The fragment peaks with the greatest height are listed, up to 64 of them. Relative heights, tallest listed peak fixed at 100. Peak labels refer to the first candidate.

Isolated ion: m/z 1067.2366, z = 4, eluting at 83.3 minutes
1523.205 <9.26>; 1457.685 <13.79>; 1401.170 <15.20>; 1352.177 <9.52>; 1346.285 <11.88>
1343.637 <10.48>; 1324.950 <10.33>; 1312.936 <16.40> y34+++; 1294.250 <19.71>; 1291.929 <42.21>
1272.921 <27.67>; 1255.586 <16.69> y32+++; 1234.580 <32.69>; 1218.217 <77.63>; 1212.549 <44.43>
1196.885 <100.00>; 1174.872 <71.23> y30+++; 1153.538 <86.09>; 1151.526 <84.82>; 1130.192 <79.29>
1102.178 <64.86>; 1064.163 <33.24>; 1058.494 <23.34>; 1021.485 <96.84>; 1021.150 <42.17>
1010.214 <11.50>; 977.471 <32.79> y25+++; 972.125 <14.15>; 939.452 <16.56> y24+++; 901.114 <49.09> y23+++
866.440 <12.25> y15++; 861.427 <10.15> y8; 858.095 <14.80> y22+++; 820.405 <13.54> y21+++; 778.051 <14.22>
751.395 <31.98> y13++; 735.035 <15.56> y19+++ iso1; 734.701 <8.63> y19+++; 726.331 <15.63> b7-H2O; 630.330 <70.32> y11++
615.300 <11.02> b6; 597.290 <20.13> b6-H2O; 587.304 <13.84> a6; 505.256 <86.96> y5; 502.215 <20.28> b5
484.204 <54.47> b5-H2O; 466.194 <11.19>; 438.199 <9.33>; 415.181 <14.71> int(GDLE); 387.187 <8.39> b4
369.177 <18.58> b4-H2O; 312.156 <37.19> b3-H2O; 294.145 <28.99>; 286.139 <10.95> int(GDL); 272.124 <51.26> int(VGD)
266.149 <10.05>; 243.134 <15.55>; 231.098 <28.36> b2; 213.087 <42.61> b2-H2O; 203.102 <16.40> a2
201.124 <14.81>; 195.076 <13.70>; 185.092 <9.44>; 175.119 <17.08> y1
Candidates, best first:
#1 ETVGDLEAMNEM(ox)NDELQENARETELELREQLDMAGAR (0.50)
#2 ETVGDLEAM(ox)NEMNDELQENARETELELREQLDMAGAR (0.45)
These differ only in where the modification sits.
Protein: Dynactin subunit 1 (DCTN1, Q14203) | Residues: 459-495 | Organism: Homo sapiens | Observed mass: 4264.917 Da

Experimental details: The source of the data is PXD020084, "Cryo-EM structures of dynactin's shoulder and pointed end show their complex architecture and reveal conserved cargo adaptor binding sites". Species of origin: Homo sapiens. Recorded for this sample: run type: fraction series; material: purified dynactin complex from brain; treatment: BS3 crosslinking; dose: 1.5 mM BS3; time: 2 hours crosslinking at 4 °C; extract: strong cation exchange crosslink enrichment; fraction: SCX fractions 16-17. The digestion used trypsin. Spectrometer: Orbitrap Fusion Lumos.